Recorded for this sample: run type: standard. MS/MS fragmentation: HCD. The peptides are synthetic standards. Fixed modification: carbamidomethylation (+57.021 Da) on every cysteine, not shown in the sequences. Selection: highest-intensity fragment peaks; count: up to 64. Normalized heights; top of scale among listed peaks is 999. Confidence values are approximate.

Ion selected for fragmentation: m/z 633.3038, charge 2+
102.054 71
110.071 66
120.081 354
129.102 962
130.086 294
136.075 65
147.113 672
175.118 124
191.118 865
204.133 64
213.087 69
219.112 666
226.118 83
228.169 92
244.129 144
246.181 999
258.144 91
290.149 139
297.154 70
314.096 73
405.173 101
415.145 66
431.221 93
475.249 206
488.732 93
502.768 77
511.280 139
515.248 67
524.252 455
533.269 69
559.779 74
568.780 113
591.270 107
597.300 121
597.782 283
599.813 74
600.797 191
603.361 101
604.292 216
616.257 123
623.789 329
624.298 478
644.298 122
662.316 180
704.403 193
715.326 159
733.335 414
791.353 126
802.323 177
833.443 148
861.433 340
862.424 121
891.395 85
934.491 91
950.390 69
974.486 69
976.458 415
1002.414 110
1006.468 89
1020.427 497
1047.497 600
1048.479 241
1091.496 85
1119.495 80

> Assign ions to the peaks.
102.054 immonium E, 120.081 immonium F, 129.102 y1-18, 130.086 y1-17, 147.113 y1, 191.118 a2, 219.112 b2, 228.169 y2-18, 244.129 int. DK, 246.181 y2, 258.144 int. KE, 290.149 b3, 405.173 b4, 431.221 y8^2, 475.249 y5, 488.732 y9^2, 515.248 y10-18^2, 524.252 y10^2, 533.269 b5, 597.782 y11^2, 604.292 y6, 624.298 p-18^2, 644.298 b6-18, 662.316 b6, 715.326 y7-18, 733.335 y7, 791.353 b7, 861.433 y8, 976.458 y9, 1002.414 b10-18, 1020.427 b10, 1047.497 y10, 1091.496 a11, 1119.495 b11

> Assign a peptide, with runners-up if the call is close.
AFADKEEGGDVK
Probability: 0.99

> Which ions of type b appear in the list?
b2, b3, b4, b5, b6, b7, b10 and b11.

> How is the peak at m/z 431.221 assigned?
m/z 431.221 is y8^2: the last 8 residues (KEEGGDVK), charge 2+.

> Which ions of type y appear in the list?
y1, y2, y5, y6, y7, y8, y9, y10 and y11.